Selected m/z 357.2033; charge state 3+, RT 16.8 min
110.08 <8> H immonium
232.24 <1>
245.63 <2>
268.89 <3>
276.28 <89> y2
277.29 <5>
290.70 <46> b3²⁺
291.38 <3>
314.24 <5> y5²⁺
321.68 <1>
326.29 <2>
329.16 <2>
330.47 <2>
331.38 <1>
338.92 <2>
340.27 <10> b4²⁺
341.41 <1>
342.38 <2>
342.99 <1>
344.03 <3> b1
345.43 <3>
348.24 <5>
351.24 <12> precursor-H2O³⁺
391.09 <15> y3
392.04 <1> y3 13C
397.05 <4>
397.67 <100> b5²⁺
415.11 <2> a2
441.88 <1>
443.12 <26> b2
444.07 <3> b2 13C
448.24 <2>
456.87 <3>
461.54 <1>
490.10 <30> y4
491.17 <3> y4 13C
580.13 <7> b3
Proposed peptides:
1) [+229.1629]-NVHVDTR (0.99)
Modifications: a TMT 6/10/11-plex tag on the N-terminus; Elemental formula: C42[13C]4H77N14[15N]O14; Theoretical neutral mass: 1068.5879 Da; Backbone bonds with an ion: 5 of 6; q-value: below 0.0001; From protein: Sorting nexin-29 (Snx29, Q9D3S3); Protein positions: 246-252; Measured neutral mass: 1068.588 Da; Order not fixed by the main ion series: T6-R7

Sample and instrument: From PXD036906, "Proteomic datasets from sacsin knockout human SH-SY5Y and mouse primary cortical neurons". This sample is of Mus musculus origin. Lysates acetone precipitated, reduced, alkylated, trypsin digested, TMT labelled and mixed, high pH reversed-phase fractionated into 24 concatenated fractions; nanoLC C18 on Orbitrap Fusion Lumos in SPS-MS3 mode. Digestion enzyme: trypsin. Fragmentation by CID. Low-resolution MS/MS; allow 0.5 m/z on fragment masses.